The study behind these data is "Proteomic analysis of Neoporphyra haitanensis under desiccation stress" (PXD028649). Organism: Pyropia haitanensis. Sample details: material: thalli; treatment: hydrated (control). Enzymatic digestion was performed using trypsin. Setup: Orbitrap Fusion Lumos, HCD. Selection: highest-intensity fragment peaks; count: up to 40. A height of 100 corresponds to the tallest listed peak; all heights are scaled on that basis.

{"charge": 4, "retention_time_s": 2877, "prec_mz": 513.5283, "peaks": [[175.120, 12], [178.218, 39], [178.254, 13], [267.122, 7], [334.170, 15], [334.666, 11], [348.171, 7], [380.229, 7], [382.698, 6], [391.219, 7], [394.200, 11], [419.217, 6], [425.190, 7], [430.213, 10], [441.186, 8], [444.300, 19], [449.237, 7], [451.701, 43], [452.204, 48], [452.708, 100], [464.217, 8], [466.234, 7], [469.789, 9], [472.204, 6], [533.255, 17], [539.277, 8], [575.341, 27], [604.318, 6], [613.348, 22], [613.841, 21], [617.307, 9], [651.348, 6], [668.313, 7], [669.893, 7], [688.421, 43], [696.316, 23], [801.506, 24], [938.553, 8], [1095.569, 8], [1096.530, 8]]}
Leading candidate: QLGHNYIGTEHLLMGLVR [fairly high, 90%]
Mods: none
Precursor mass error: +2.9 ppm
Cleavages seen: 8 of 17
Neutral mass: 2050.084 Da
Stretches of unproven order: Q1-Y6, G8-E10, G15-V17
Peak assignments: 175.120 [y1], 444.300 [y4], 575.341 [y5], 688.421 [y6], 801.506 [y7], 938.553 [y8], 469.789 [y8 2+], 613.348 [y11 2+], 669.893 [y12 2+], 533.255 [b5-NH3], 267.122 [b5-NH3 2+], 696.316 [b6-NH3], 348.171 [b6-H2O 2+], 1096.530 [b10-NH3]